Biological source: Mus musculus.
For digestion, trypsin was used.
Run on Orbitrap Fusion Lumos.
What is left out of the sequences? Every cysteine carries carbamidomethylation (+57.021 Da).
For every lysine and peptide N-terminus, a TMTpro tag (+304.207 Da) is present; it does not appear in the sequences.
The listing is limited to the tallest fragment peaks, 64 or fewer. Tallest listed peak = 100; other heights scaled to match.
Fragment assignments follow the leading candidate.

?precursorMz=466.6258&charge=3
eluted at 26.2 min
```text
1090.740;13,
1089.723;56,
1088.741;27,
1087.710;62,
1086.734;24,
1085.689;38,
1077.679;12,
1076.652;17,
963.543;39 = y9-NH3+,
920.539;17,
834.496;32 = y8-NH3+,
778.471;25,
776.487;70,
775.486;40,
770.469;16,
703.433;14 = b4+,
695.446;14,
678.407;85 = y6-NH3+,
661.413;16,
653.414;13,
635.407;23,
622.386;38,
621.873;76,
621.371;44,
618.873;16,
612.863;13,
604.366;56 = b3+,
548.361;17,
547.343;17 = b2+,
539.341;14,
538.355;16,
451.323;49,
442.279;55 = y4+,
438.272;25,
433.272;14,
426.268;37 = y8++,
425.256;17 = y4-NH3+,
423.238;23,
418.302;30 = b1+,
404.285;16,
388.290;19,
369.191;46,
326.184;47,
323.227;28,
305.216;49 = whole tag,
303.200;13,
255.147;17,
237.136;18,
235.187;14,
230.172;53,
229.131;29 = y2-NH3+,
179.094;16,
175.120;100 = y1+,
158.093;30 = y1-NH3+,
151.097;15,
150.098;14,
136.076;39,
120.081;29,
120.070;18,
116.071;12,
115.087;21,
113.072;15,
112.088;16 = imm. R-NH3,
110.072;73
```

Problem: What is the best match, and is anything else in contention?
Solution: LEGVPRPVAR
ID confidence: very strong

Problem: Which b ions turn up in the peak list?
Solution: b1, b2, b3 and b4.

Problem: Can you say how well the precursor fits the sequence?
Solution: Taking 466.6231 as the calculated m/z, the error equals +5.7 ppm.

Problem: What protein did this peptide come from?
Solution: Phospholipid phosphatase-related protein type 3 (Plppr3, Q7TPB0), residues 330 to 339.

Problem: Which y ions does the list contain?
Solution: y1, y4 and y8.